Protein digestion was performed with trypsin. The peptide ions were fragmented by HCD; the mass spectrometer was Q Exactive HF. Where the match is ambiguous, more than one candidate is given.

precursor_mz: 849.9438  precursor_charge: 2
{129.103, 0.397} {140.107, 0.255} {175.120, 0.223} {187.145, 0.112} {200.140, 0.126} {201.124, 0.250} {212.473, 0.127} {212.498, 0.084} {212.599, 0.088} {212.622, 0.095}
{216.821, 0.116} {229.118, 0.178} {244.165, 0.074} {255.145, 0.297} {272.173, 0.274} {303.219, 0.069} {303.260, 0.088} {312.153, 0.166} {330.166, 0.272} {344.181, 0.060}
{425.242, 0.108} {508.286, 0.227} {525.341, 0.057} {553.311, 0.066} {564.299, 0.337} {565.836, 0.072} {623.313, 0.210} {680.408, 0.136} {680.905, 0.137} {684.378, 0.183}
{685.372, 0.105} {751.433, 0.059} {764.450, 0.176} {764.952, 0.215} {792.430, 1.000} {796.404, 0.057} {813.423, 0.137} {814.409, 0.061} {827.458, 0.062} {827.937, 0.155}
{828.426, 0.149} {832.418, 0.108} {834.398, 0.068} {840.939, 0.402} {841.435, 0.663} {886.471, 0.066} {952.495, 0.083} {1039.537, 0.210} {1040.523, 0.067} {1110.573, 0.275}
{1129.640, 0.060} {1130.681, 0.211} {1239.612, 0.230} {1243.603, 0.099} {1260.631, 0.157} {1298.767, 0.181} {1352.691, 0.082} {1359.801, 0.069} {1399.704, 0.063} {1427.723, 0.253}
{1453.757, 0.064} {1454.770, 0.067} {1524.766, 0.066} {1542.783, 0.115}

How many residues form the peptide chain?
The peptide has 14 residues.

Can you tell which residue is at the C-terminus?
Arginine, symbol R.

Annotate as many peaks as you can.
y1 (175.12); y2 (272.17); y5 (684.38); y6 (813.42); y9²⁺ (564.30); y11²⁺ (685.37); y13²⁺ (792.43); b2 (229.12); b3 (330.17); b8 (886.47); b11 (1243.60); b12 (1427.72); b13 (1524.77); y2-NH3 (255.15); y4-NH3 (553.31); y6-NH3 (796.40); y7-NH3 (952.50); y8-NH3 (1039.54); y9-NH3 (1110.57); y10-NH3 (1239.61); y11-NH3 (1352.69); y12-NH3 (1453.76); b3-H2O (312.15); b4-H2O (425.24); a2 (201.12); precursor-H2O²⁺ (840.94); precursor-NH3²⁺ (841.44); TLE internal (344.18); y12-NH3 M+1 (1454.77)

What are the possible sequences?
1. DITLEASRENNK(+56.03)PR [very likely]

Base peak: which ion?
Assignment for m/z 792.430: y13²⁺, i.e. the last 13 residues (ITLEASRENNKPR), charge 2+.

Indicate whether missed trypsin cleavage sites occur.
1 skipped, after R8.

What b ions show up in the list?
b2, b3, b8, b11, b12 and b13.